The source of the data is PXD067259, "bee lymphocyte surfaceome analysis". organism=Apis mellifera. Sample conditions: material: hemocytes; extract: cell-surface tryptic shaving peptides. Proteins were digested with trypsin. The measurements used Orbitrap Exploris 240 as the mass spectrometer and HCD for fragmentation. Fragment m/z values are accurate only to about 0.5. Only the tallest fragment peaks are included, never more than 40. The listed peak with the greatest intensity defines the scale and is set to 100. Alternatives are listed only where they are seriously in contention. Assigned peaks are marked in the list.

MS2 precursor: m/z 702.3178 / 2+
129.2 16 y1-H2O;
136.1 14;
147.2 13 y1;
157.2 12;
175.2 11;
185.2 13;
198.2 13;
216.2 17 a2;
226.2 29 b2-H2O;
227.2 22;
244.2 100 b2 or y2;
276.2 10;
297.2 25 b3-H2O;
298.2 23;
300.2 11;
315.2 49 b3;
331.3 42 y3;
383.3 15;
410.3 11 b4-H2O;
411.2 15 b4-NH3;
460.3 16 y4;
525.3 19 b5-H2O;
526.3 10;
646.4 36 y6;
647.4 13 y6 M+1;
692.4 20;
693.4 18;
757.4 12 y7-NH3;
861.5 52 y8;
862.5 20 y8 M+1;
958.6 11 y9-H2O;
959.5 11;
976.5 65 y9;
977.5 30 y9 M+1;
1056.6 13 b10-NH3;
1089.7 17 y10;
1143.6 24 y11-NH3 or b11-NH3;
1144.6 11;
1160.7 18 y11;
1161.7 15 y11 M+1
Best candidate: QDALDSQGEESPK
Estimated confidence: 99%
Modifications: none | Formula: C56H90N16O26 | Theoretical neutral mass: 1402.6212 Da | Error: -0.1 ppm | Cleavages seen: 8 of 12 | Organism: Apis mellifera | Order not fixed by the main ion series: Q1-D2, S6-Q7, G8-E9, S11-P12